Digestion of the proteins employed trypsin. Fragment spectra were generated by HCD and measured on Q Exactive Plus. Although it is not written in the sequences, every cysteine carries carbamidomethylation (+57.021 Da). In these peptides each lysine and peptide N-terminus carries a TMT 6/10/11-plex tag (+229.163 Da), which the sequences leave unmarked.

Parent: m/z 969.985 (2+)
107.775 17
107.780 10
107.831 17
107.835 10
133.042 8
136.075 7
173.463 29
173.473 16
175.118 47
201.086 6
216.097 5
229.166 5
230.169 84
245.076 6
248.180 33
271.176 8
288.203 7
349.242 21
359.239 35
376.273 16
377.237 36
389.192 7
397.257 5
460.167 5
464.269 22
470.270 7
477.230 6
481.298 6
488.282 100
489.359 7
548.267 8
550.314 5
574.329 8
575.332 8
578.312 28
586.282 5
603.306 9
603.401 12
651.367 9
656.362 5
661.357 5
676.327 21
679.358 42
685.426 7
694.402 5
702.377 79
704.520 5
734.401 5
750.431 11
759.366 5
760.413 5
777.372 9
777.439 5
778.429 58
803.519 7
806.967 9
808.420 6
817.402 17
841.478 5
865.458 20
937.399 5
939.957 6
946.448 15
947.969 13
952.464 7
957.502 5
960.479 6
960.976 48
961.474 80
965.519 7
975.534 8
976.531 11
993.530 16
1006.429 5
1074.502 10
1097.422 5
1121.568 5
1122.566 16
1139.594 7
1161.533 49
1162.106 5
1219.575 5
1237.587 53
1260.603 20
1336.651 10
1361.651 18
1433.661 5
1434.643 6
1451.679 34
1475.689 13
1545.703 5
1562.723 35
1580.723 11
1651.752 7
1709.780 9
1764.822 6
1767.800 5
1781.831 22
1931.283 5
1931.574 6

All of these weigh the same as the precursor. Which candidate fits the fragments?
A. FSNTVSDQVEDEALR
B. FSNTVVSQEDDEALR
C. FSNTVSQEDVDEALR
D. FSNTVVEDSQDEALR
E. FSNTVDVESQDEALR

(C)

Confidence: 0.99
Assigned peaks: 175.118: y1 | 288.203: y2 | 359.239: y3 | 488.282: y4 | 603.306: y5 | 702.377: y6 | 817.402: y7 | 946.448: y8 | 1074.502: y9 | 1161.533: y10 | 1260.603: y11 | 1361.651: y12 | 1475.689: y13 | 1562.723: y14 | 377.237: b1 | 464.269: b2 | 578.312: b3 | 679.358: b4 | 778.429: b5 | 865.458: b6 | 1122.566: b8 | 1237.587: b9 | 1336.651: b10 | 1451.679: b11 | 1580.723: b12 | 1651.752: b13 | 271.176: y2-17 | 470.270: y4-18 | 586.282: y5-17 | 1545.703: y14-17 | 760.413: b5-18 | 1219.575: b9-18 | 1433.661: b11-18 | 1434.643: b11-17 | 349.242: a1 | 550.314: a3 | 651.367: a4 | 750.431: a5 | 960.976: precursor-18^2 | 961.474: precursor-17^2 | 201.086: EA internal | 216.097: NT internal | 245.076: ED internal | 460.167: SQED internal | 230.169: cleaved tag